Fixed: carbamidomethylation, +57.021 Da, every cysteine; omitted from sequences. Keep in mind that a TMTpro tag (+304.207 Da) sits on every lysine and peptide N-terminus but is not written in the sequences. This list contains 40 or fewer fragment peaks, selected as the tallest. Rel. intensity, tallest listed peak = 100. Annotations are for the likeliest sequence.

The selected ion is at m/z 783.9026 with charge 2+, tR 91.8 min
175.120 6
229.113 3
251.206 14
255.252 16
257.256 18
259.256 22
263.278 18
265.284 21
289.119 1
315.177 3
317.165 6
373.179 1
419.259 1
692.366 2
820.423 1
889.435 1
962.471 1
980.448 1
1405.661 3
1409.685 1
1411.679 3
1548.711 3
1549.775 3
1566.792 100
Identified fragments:
* 175.120 = y1+ +R
* 962.471 = y8+
* 419.259 = b1+ +N
* 692.366 = b3+ +WS
* 820.423 = b4+ +Q
* 980.448 = b5+ +C
* 1566.792 = prec+
Ranking:
1. NWSQCVELAR - 0.90
Modifications: only the fixed ones; Theoretical neutral mass: 1565.7945 Da; Matched intensity: 46%; Cleavages seen: 6 of 9; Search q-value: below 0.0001; Neutral mass: 1565.791 Da; Order not shown by the fragments: V6-A9

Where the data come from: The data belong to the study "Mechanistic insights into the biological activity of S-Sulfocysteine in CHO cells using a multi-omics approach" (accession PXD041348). The biological source of the sample is Cricetulus griseus. Digestion was done with trypsin. Source instrument: timsTOF Pro.